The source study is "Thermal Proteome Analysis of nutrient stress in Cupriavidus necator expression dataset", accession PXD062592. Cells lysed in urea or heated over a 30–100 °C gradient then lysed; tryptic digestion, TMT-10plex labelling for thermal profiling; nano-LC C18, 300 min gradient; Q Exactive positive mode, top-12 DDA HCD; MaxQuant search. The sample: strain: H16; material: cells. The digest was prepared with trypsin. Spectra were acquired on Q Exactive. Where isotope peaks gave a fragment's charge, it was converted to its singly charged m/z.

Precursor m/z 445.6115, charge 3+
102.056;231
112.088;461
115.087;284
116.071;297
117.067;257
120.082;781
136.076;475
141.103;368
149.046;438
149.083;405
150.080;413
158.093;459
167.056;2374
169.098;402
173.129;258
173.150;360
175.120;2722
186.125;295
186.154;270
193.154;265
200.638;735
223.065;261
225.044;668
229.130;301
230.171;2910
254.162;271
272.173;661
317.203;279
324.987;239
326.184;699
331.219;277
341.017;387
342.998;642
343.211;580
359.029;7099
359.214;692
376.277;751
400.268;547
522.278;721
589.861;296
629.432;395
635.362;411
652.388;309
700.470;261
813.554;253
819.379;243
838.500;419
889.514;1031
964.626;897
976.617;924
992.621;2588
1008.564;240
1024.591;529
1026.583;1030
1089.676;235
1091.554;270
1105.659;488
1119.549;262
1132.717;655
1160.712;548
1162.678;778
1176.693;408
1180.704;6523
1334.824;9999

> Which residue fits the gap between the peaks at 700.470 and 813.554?
It works out to 113.084, which fits leucine or isoleucine (L/I) (residue mass 113.084).

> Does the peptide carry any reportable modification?
Yes - a TMT 6/10/11-plex tag on the N-terminus and a TMT 6/10/11-plex tag on K4.

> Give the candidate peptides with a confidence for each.
[+229.1629]-EYLK[+229.1629]PAR 99%

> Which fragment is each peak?
* 102.056 = imm(E)
* 112.088 = imm(R-NH3)
* 136.076 = imm(Y)
* 158.093 = y1-NH3
* 175.120 = y1
* 229.130 = y2-NH3
* 230.171 = cleaved tag
* 326.184 = y3-NH3
* 331.219 = a1
* 343.211 = y3
* 359.214 = b1
* 522.278 = b2
* 635.362 = b3
* 700.470 = y4
* 813.554 = y5
* 964.626 = a4
* 976.617 = y6
* 992.621 = b4
* 1089.676 = b5
* 1132.717 = a6
* 1160.712 = b6
* 1334.824 = prec

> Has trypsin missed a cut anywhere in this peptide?
Zero.